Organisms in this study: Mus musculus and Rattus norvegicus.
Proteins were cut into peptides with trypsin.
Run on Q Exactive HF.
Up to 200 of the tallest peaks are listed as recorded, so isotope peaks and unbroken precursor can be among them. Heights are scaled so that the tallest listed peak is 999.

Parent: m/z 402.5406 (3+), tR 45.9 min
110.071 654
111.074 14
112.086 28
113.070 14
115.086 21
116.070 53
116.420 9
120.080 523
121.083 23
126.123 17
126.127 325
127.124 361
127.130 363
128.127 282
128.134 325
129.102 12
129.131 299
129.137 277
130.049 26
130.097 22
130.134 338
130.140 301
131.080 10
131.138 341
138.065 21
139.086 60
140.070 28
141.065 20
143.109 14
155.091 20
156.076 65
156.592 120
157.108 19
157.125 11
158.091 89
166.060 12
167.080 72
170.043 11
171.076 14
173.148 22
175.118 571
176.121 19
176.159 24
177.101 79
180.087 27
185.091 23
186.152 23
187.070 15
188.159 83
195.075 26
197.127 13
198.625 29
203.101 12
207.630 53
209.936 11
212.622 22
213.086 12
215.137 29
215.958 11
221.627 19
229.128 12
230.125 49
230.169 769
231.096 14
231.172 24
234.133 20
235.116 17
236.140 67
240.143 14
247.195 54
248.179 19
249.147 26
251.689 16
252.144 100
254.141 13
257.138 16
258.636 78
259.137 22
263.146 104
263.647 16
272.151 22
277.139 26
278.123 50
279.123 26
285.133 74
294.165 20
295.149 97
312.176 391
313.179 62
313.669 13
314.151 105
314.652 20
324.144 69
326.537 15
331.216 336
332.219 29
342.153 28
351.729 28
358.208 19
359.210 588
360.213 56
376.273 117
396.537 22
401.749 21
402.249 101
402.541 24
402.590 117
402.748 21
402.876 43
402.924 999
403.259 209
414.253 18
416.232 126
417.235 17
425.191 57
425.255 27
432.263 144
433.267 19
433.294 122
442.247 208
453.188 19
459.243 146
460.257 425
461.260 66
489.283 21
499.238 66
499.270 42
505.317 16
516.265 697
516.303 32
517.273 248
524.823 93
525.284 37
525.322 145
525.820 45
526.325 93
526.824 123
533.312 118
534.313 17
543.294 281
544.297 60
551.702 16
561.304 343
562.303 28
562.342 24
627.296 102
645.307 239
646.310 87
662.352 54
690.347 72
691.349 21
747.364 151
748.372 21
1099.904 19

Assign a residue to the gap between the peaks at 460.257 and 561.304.
The difference is 101.047, which corresponds to threonine (T), residue mass 101.048.

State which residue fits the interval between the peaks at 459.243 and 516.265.
The spacing comes out at 57.022. That corresponds to glycine (G), residue mass 57.021.

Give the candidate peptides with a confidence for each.
(+229.16)-ETTEGFHR
Estimated probability: 99%

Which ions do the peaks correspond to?
110.07 H immonium, 111.07 H immonium isotope, 112.09 R-NH3 immonium, 120.08 F immonium, 121.08 F immonium isotope, 126.12 reporter, 126.13 reporter, 127.12 reporter, 127.13 reporter, 128.13 reporter, 128.13 reporter, 129.13 reporter, 129.14 reporter, 130.13 reporter, 130.14 reporter, 131.14 reporter, 156.59 y(2)++, 157.11 y(1)-H2O, 158.09 y(1)-NH3, 175.12 y(1), 176.12 y(1) isotope, 185.09 internal TT-H2O, 187.07 internal EG, 203.10 internal TT, 213.09 internal TE-H2O, 230.13 y(3)++, 230.17 whole tag, 231.10 internal TE, 231.17 whole tag isotope, 257.14 internal FH-CO, 258.64 y(4)++, 259.14 y(4)++ isotope, 285.13 internal FH, 294.17 y(2)-H2O, 295.15 y(2)-NH3, 312.18 y(2), 313.18 y(2) isotope, 314.15 y(5)-H2O++, 314.65 y(5)-H2O++ isotope, 331.22 a(1), 332.22 a(1) isotope, 342.15 internal GFH, 359.21 b(1), 360.21 b(1) isotope, 396.54 precursor-H2O+++, 402.54 precursor+++, 432.26 a(2), 433.27 a(2) isotope, 442.25 b(2)-H2O, 459.24 y(3), 460.26 b(2), 461.26 b(2) isotope, 499.24 y(4)-NH3, 516.27 y(4), 517.27 y(4) isotope, 533.31 a(3), 534.31 a(3) isotope, 543.29 b(3)-H2O, 544.30 b(3)-H2O isotope, 561.30 b(3), 562.30 b(3) isotope, 627.30 y(5)-H2O, 645.31 y(5), 646.31 y(5) isotope, 662.35 a(4), 690.35 b(4), 691.35 b(4) isotope, 747.36 b(5), 748.37 b(5) isotope